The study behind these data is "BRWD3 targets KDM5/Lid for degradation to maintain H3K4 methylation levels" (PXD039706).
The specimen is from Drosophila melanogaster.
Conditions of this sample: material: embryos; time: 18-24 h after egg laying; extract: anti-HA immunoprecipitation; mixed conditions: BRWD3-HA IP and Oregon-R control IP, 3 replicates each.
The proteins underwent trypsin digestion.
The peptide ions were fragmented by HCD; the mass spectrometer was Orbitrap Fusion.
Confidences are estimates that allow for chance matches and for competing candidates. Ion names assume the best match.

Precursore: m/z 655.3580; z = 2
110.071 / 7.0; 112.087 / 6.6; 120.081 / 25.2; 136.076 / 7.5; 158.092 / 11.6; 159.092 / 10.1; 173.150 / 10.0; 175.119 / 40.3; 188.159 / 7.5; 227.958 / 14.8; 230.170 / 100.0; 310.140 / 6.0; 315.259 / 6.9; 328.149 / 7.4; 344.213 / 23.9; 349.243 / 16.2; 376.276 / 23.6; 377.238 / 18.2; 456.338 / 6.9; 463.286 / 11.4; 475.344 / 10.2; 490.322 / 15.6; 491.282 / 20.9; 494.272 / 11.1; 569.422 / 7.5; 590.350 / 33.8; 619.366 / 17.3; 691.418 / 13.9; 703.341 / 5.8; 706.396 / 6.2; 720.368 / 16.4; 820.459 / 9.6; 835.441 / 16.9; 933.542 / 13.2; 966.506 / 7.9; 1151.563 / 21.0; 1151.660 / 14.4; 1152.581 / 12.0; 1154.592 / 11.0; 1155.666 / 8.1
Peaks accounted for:
- immonium R-17, 112.09
- immonium F, 120.08
- y1-17, 158.09
- y1, 175.12
- intact tag, 230.17
- int. PET-18, 310.14
- int. PET, 328.15
- b1, 344.21
- a2, 463.29
- b2, 491.28
- y4, 494.27
- b3, 590.35
- y6-17, 703.34
- y6, 720.37
- y8, 966.51
Interpretation: [TMT6plex]-NFVPETAFR, 99%
PTMs: a TMT 6/10/11-plex tag on the N-terminus | Mass error: -1.1 ppm | Bonds covered: 5 of 8 | From protein: LD31322p (Dmel\CG12301, Q9VUR2) | Residues: 712-720 | Stretches of unproven order: P4-E5, T6-F8